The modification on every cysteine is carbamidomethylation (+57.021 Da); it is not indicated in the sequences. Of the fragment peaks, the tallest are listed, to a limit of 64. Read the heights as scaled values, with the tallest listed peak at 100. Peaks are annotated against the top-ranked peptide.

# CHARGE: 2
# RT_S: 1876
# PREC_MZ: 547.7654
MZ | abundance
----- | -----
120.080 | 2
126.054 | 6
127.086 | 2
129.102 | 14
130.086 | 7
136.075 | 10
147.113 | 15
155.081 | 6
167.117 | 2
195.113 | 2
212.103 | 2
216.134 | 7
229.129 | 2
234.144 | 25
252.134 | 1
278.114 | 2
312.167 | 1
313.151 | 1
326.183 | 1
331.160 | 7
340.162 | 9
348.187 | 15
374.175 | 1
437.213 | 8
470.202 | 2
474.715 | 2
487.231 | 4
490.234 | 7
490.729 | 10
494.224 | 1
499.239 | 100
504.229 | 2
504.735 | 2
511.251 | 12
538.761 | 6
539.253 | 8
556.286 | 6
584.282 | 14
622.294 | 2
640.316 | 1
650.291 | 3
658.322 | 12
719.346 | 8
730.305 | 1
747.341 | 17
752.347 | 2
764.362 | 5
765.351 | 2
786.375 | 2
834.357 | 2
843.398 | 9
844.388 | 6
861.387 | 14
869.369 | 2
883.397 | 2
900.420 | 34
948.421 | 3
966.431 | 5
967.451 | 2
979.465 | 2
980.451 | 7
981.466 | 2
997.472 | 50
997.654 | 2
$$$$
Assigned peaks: 147.113: y1 +K | 234.144: y2 +S | 348.187: y3 +N | 511.251: y4 +Y | 658.322: y5 +F | 786.375: y6 +Q | 843.398: y7 +G | 900.420: y8 +G | 997.472: y9 +P | 499.239: y9^2 | 195.113: b2 +PP | 252.134: b3 +G | 437.213: b5 +GQ | 584.282: b6 +F | 747.341: b7 +Y | 861.387: b8 +N | 948.421: b9 +S | 129.102: y1-H2O | 130.086: y1-NH3 | 216.134: y2-H2O | 331.160: y3-NH3 | 494.224: y4-NH3 | 883.397: y8-NH3 | 979.465: y9-H2O | 980.451: y9-NH3 | 490.234: y9-H2O^2 | 490.729: y9-NH3^2 | 167.117: a2 | 556.286: a6 | 719.346: a7 | 538.761: precursor-H2O^2 | 539.253: precursor-NH3^2 | 127.086: internal-PG-CO | 155.081: internal-PG | 212.103: internal-PGG | 278.114: internal-YN | 340.162: internal-PGGQ | 487.231: internal-PGGQF | 650.291: internal-PGGQFY | 120.080: Imm-F | 136.075: Imm-Y
Proposed peptides: {"PPGGQFYNSK": "99%"}
Mods: none
Calculated monoisotopic mass: 1093.5193 Da
Precursor mass error: -2.7 ppm
Share of listed intensity explained: 89%
Bonds covered: 9 of 9
From protein: CD2 antigen cytoplasmic tail-binding protein 2 (CD2BP2, O95400)
Location: 324-333
Taxon: Homo sapiens
Observed mass: 1093.516 Da

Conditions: Organism of origin: Homo sapiens. Fragmentation used: HCD.